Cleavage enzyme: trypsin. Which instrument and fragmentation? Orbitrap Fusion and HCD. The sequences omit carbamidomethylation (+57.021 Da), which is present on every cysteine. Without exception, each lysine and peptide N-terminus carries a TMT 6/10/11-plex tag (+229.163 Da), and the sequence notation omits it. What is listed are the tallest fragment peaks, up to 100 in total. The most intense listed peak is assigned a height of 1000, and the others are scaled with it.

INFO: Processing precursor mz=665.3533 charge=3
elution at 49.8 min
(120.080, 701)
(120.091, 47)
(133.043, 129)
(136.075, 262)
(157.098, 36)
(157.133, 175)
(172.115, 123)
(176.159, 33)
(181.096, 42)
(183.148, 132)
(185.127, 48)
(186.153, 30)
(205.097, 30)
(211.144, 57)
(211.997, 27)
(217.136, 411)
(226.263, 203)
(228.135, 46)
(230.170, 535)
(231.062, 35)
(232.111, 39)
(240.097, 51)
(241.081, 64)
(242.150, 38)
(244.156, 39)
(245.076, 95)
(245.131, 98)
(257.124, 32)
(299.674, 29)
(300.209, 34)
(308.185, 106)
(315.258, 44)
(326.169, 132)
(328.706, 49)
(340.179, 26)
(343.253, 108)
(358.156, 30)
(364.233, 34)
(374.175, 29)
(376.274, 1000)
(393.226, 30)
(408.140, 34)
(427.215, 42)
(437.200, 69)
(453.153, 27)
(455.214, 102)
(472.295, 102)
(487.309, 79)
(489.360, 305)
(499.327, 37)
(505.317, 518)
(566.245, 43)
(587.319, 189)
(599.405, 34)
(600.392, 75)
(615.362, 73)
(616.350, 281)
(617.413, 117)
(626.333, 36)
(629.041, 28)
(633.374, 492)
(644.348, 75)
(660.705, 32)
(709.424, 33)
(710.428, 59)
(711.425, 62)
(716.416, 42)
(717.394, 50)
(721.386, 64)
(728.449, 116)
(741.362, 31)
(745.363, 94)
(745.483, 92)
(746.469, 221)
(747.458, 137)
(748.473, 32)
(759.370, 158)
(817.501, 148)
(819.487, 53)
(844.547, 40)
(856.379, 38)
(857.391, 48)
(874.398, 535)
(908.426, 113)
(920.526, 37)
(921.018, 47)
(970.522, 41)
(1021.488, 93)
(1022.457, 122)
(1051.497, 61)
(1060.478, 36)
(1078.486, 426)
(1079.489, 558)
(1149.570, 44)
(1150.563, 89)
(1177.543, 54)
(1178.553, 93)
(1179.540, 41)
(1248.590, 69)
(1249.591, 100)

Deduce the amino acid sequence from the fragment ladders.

In neutral form, the 3+ precursor at m/z 665.3533 has a mass of 1993.038 Da.

y ions read from the C-terminal end; the starting point is water plus a proton (19.018):
y1 376.274: +357.256 = K(+229.16)
y2 505.317: +129.043 = E
y3 633.374: +128.057 = Q
y5 817.501: +184.127 = possibly A + L/I
Delta (MH+ - last y): 1176.54 = an unresolved gap

b series, N-terminal end first, starting from the mass of a proton (1.007):
b1 343.253: +342.246 = L/I with the terminal +229.16
b2 472.295: +129.042 = E
b3 587.319: +115.024 = D
b4 644.348: +57.029 = G
b5 759.370: +115.022 = maybe D
b6 874.398: +115.028 = D
b8 1078.486: +204.088 = possibly F + G
b9 1177.543: +99.057 = V
b10 1248.590: +71.047 = A

b 1248.590 plus y 633.374 differs from the neutral mass plus two protons by 113.09 = L/I

These steps get as far as LEDG[115.022]D[204.088]VALQEK, leaving the gaps open. Mass does not tell L from I, so L stands for either.

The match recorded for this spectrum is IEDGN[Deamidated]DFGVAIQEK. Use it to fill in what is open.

N[Deamidated] accounts for the 115.022 gap (calc. 115.027).
FG accounts for the 204.088 gap (calc. 204.090).
Peptide mass: 1993.041 Da (calculated).

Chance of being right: 99%
Fragment ions: 120.080 is Imm-F, 157.098 is internal GV, 157.133 is internal AI-CO, 185.127 is internal AI, 205.097 is internal FG, 228.135 is internal GVA, 230.170 is tag ion, 231.062 is internal N[Deamidated]D, 242.150 is internal IQ, 244.156 is y2-H2O²⁺, 245.076 is internal ED, 308.185 is y3-H2O²⁺, 315.258 is a1, 343.253 is b1, 376.274 is y1, 472.295 is b2, 487.309 is y2-H2O, 505.317 is y2, 587.319 is b3, 615.362 is y3-H2O, 616.350 is y3-NH3, 626.333 is b4-H2O, 633.374 is y3, 644.348 is b4, 728.449 is y4-H2O, 741.362 is b5-H2O, 759.370 is b5, 817.501 is y5, 856.379 is b6-H2O, 874.398 is b6, 1060.478 is b8-H2O, 1078.486 is b8, 1079.489 is b8+i, 1177.543 is b9, 1248.590 is b10, 1249.591 is b10+i